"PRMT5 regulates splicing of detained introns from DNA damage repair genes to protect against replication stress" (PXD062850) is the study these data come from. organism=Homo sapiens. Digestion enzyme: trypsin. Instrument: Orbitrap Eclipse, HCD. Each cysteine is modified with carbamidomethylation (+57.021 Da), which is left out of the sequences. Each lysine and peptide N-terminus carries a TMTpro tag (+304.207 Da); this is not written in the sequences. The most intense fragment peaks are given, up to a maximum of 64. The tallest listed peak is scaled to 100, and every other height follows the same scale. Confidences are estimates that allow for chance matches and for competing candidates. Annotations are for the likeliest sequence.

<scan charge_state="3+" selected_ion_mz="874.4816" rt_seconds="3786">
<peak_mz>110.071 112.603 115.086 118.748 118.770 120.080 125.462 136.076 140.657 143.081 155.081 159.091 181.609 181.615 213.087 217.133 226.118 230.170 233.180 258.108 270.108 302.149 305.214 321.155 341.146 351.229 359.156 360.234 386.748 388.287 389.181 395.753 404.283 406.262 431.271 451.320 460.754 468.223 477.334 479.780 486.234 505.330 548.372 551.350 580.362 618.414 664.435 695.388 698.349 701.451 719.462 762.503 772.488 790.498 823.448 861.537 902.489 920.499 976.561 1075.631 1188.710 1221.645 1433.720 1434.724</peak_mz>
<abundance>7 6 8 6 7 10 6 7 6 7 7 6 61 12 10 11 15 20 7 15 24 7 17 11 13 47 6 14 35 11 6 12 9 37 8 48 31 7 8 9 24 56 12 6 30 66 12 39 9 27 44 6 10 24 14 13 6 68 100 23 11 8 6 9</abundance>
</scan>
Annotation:
y1	451.320
y2	580.362
y3	695.388
y4	823.448
y5	920.499
y5^2	460.754
y8	1221.645
y10	1433.720
b1	406.262
b2	505.330
b3	618.414
b4	719.462
b5	790.498
b6	861.537
b7	976.561
b8	1075.631
b9	1188.710
y5-H2O	902.489
b4-H2O	701.451
b5-H2O	772.488
a2	477.334
a5	762.503
internal-AA-CO	115.086
internal-AA	143.081
internal-GP	155.081
internal-PD	213.087
internal-PQ	226.118
internal-AAD	258.108
internal-PDG	270.108
internal-GPF	302.149
internal-PQD	341.146
internal-TAAD	359.156
F immonium	120.080
whole tag	305.214
y10+i	1434.724
Sequence: TVLTAADVLPDGPFPQDEK
P(correct): 0.99
Other possibilities: none
Molecular formula: C106[13C]14H191N23[15N]4O37 | Matched intensity: 68% | Backbone bonds with an ion: 15 of 18 | Protein match: Coiled-coil domain-containing protein 134 (CCDC134, Q9H6E4) | Position in protein: 82-100 | Residues whose order the peaks leave open: P10-D11, G12-F14